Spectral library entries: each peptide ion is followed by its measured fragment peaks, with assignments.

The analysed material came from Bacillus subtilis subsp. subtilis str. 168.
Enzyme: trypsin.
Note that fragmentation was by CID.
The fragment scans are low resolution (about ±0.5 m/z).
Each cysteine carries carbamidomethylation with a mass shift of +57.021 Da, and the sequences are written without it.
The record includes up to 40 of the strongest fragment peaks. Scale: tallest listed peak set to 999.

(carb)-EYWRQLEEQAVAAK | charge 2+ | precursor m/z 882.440
388.38 72 y4
431.36 83
587.42 86 y6
589.47 83 b8^2
653.44 86 b9^2
667.49 69
678.43 78 b4
680.55 143
688.97 540 b10^2
716.33 105 y7
796.35 217 y13^2
797.06 92
806.33 69 b5
851.78 104
852.61 71
860.84 999
861.54 375
864.35 157
865.23 237
873.84 408 p-H2O^2
919.44 187 b6
958.55 98 y9
1048.61 223 b7
1049.55 127 b7 M+1
1177.64 127 b8
1178.76 83 b8 M+1
1332.74 224
1333.82 119
1376.80 130 b10
1377.79 85 b10 M+1
1445.88 78
1446.96 76
1458.87 72 b11-NH3
1475.79 189 b11
1476.87 83 b11 M+1
1529.91 80 b12-NH3
1546.87 150 b12
1573.87 79 y13-H2O
1617.81 134 b13
1618.92 75 b13 M+1
Confidence: very likely